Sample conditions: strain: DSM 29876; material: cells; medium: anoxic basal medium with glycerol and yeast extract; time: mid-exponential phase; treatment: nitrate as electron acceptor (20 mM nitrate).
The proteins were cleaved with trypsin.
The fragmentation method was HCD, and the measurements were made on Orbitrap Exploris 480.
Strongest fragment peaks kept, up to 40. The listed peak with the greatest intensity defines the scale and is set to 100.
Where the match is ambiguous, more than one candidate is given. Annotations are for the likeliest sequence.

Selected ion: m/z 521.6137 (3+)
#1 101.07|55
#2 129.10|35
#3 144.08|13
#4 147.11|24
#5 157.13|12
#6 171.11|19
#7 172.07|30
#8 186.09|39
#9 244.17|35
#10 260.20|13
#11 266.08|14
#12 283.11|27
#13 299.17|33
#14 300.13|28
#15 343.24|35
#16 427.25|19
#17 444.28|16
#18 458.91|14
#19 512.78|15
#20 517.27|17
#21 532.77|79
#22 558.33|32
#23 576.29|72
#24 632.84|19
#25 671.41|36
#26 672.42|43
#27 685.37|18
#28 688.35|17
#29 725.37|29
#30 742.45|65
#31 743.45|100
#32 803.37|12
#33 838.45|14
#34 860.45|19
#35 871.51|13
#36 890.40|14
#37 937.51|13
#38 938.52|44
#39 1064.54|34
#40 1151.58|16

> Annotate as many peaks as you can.
Q immonium at 101.07, y_1-H2O at 129.10, y_1 at 147.11, b_2 at 171.11, y_2 at 244.17, b_3 at 299.17, y_9++ at 532.77, y_10++ at 576.29, y_11++ at 632.84, y_12-NH3++ at 688.35, y_7 at 838.45, y_9 at 1064.54, y_10 at 1151.58

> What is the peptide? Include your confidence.
LGQISPEEAEKHPK, confident

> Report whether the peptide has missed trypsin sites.
1, on the C-terminal side of K11.